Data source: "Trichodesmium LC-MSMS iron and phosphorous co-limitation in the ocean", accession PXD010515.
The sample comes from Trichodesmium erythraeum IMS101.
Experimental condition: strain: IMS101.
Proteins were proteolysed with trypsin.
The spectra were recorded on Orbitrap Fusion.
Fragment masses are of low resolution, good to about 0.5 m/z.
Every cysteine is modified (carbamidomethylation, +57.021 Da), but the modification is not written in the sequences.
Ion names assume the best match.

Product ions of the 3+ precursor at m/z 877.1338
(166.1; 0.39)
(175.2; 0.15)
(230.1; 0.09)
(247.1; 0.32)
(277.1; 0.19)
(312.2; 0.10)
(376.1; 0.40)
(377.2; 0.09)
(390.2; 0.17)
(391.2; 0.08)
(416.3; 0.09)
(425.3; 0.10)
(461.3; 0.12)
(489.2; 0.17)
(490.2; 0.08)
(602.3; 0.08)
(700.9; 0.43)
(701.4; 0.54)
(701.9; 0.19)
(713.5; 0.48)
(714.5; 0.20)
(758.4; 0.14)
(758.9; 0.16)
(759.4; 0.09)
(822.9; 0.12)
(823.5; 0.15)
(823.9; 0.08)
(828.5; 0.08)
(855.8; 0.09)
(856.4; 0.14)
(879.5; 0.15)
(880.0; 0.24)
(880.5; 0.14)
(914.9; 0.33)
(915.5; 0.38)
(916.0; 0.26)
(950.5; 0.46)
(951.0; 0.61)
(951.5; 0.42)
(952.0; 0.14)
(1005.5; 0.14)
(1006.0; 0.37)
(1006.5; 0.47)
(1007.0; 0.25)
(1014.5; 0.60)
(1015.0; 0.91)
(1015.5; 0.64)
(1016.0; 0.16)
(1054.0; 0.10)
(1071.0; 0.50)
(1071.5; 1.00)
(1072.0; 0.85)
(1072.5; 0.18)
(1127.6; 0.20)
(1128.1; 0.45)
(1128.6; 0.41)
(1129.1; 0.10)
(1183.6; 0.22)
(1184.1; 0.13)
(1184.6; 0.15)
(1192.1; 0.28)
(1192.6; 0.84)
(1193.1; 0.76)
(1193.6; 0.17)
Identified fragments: 175.2 [y1+], 416.3 [y3+], 713.5 [y6+], 828.5 [y7+], 701.4 [y12++], 758.4 [y13++], 822.9 [y14++], 879.5 [y15++], 915.5 [y16++], 951.0 [y17++], 1015.0 [y18++], 1071.5 [y19++], 1128.1 [y20++], 1192.6 [y21++], 247.1 [b2+], 376.1 [b3+], 489.2 [b4+], 602.3 [b5+], 1015.5 [b18++], 377.2 [b3+ isotope], 714.5 [y6+ isotope]
Possible sequences: {"VM(ox)ELLQAAIEDTVSREDLAILQR": "99%"}
Mass error: +0.1 ppm; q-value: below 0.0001; Source protein: Carbohydrate-selective porin OprB (Tery_1234, Q116J0)